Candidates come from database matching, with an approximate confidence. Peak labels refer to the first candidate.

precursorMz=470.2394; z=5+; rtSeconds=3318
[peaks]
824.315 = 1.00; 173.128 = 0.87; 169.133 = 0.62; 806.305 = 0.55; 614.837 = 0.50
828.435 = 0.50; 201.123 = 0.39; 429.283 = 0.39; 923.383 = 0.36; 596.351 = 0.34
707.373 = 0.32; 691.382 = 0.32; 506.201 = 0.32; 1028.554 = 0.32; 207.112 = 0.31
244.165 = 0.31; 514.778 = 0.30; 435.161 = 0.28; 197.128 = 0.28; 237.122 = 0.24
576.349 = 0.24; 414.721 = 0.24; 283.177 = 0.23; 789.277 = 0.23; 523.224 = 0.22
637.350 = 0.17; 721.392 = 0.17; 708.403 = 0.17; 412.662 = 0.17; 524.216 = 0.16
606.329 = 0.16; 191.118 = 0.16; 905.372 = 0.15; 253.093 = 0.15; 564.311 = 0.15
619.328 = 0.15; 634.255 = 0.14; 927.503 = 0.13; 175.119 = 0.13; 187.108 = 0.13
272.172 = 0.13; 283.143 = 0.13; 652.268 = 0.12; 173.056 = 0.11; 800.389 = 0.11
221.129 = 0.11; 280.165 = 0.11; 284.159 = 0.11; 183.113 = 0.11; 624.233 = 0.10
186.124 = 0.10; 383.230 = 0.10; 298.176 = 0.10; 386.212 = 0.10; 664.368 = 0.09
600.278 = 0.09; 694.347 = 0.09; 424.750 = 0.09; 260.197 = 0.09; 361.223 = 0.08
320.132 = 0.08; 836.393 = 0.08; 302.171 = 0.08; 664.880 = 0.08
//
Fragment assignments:
429.283 → y(4)
576.349 → y(5)
691.382 → y(6)
828.435 → y(7)
414.721 → y(7)^2+
927.503 → y(8)
1028.554 → y(9)
514.778 → y(9)^2+
564.311 → y(10)^2+
614.837 → y(11)^2+
664.368 → y(12)^2+
652.268 → b(6)
824.315 → b(8)
412.662 → b(8)^2+
923.383 → b(9)
280.165 → y(5)-NH3^2+
606.329 → y(11)-NH3^2+
320.132 → b(3)-H2O
435.161 → b(4)-H2O
506.201 → b(5)-H2O
634.255 → b(6)-H2O
806.305 → b(8)-H2O
905.372 → b(9)-H2O
169.133 → int(VP-CO)
173.056 → int(GD)
173.128 → int(VT-CO)
183.113 → int(VT-H2O)
186.124 → int(GK)
197.128 → int(VP)
201.123 → int(VT)
253.093 → int(HD)
283.177 → int(PGK)
284.159 → int(TVT-H2O)
298.176 → int(PVT)
302.171 → int(TVT)
ID: EAHDAQGDVPVTVTVHDFPGKK
Certainty: firm, 99%
Monoisotopic mass: 2346.1604 Da; Matched intensity: 68%; Bonds covered: 12 of 21; From protein: Complement C3 (C3, P01024); Location: 45-66; Termini: one end was not made by the enzyme

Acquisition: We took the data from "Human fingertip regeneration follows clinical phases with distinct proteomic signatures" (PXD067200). organism=Homo sapiens. Sample conditions: material: wound fluid; clinical group: fingertip amputation wound; treatment: silicone finger cap. Enzyme used for proteolysis: trypsin. Acquisition instrument: Q Exactive HF.